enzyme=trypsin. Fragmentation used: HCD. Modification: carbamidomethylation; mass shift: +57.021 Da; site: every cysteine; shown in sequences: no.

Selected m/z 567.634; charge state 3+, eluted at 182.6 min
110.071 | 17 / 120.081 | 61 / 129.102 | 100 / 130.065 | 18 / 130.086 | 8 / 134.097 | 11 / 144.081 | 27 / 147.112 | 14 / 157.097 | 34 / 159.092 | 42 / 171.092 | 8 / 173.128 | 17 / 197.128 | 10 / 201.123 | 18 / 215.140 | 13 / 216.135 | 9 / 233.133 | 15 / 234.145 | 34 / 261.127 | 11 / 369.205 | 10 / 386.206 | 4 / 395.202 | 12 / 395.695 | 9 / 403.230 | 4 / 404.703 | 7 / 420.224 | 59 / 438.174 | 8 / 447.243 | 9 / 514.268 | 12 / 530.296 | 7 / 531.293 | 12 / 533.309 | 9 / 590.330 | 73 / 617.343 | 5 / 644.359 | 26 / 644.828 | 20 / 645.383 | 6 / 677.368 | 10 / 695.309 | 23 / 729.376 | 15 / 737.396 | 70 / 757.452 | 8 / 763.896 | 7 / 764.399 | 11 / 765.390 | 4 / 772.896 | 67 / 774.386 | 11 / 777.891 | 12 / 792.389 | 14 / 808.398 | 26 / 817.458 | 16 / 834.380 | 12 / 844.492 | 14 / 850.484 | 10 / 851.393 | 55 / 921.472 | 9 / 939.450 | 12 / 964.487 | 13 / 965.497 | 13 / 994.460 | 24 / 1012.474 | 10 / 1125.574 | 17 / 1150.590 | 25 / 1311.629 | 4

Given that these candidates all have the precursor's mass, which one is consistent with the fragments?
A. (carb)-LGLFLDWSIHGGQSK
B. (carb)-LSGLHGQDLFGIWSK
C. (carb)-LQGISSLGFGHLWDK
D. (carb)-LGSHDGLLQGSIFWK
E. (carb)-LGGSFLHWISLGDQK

Select B ((carb)-LSGLHGQDLFGIWSK).

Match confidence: secure, 99%
Matched peaks:
Imm-H	110.071
Imm-F	120.081
a1	129.102
y1-NH3	130.086
y1	147.112
b1	157.097
Imm-W	159.092
a2	216.135
y2	234.145
y6 2+	369.205
int(SGLH)	395.202
y3	420.224
int(HGQD)	438.174
y4	533.309
y5	590.330
y13 2+	729.376
y6	737.396
y14-H2O 2+	763.896
y14-H2O 2+ M+1	764.399
y14 2+	772.896
b14 2+	777.891
b8-NH3	834.380
y7	850.484
b8	851.393
b9	964.487
y8	965.497
y10	1150.590